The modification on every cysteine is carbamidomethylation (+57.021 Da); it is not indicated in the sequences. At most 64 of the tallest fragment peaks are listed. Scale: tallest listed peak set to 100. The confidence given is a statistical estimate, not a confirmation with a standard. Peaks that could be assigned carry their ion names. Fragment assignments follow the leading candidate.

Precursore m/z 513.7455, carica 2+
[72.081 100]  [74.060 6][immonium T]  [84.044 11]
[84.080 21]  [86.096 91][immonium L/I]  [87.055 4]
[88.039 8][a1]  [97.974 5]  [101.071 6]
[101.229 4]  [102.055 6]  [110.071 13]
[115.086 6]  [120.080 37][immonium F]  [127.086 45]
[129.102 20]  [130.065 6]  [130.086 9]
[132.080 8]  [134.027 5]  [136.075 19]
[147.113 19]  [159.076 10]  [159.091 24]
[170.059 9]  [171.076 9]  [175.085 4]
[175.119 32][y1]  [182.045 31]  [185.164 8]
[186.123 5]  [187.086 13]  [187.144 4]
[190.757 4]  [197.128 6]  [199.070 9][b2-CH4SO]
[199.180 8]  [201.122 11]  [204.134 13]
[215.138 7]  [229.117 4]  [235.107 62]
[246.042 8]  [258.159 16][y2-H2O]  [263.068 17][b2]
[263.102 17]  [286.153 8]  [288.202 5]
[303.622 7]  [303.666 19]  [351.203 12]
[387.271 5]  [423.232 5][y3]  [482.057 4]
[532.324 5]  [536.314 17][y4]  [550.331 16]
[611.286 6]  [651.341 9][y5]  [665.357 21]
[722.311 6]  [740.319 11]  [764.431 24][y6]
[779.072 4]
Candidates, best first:
#1 DM(ox)LDIFTR	high
Mods: oxidation on M2; Molecular formula: C44H71N11O15S; Intensity explained: 28%; Backbone bonds with an ion: 5 of 7; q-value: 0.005; Protein match: Signal peptide peptidase-like 2B (SPPL2B, Q8TCT7); Species: Homo sapiens; Order not fixed by the main ion series: D1-M2, F6-T7

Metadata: The study's record names Caenorhabditis elegans and Homo sapiens. The enzyme used for digestion was trypsin. Acquisition: HCD on Q Exactive HF.